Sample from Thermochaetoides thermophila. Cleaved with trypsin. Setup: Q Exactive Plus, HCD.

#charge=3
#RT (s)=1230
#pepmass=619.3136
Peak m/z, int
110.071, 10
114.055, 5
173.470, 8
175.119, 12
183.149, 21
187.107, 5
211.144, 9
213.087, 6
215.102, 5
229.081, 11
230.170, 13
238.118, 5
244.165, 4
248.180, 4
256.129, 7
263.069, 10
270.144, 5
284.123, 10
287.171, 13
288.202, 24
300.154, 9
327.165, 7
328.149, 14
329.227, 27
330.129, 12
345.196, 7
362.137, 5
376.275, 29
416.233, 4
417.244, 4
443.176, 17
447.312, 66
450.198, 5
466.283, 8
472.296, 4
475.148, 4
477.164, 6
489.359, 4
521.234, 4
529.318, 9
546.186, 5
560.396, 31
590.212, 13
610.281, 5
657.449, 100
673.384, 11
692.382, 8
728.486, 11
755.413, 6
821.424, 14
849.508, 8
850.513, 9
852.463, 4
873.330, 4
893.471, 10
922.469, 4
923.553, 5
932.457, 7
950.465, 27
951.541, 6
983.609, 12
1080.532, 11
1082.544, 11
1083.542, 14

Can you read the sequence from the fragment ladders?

The precursor m/z of 619.3136 at charge 3+ translates to a neutral mass of 1854.919 Da.

y series, reading in from the C-terminus, initial value water plus a proton (19.018):
y1 376.275: +357.257 = K(+229.16)
y2 447.312: +71.037 = A
y3 560.396: +113.084 = L/I
y4 657.449: +97.053 = P
y5 728.486: +71.037 = A
y ion 983.609: +255.123 = a gap, not read here
From the end of the y ladder to the whole peptide (MH+): 872.32 = a gap, not read here

The b series is read from the N-terminus and starts from a proton (1.007):
b1 114.055: +113.048 = A with the terminal +42.01
b2 229.081: +115.026 = D
b3 328.149: +99.068 = V
b4 443.176: +115.027 = D
b5 590.212: +147.036 = M(+15.99)
b ion 873.330: +283.118 = a gap that may be P + W (this step gives no order)

So far the sequence reads [+42.0106]-ADVDM[+15.9949][283.118 Da][255.123 Da]APLAK[+229.1629], with masses in place of the unread parts. Read L as L or I.

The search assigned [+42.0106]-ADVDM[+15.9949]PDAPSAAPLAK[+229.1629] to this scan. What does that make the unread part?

The gap of 283.118 is PDA, calculated 283.117.
The gap of 255.123 is PSA, calculated 255.122.
Calculated mass 1854.924 Da; observed 1854.919 Da.

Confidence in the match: almost certain
Fragment assignments: 376.275 [y1] | 447.312 [y2] | 560.396 [y3] | 657.449 [y4] | 329.227 [y4++] | 728.486 [y5] | 983.609 [y8] | 114.055 [b1] | 229.081 [b2] | 328.149 [b3] | 443.176 [b4] | 590.212 [b5] | 873.330 [b8] | 300.154 [a3] | 183.149 [internal PL-CO] | 187.107 [internal DV-CO] | 211.144 [internal PL] | 213.087 [internal PD] | 215.102 [internal DV] | 238.118 [internal APS-H2O] | 256.129 [internal APS] | 263.069 [internal DM[+15.9949]] | 284.123 [internal PDA] | 327.165 [internal APSA] | 330.129 [internal DVD] | 362.137 [internal VDM[+15.9949]] | 475.148 [internal DM[+15.9949]PD] | 477.164 [internal DVDM[+15.9949]] | 230.170 [cleaved tag]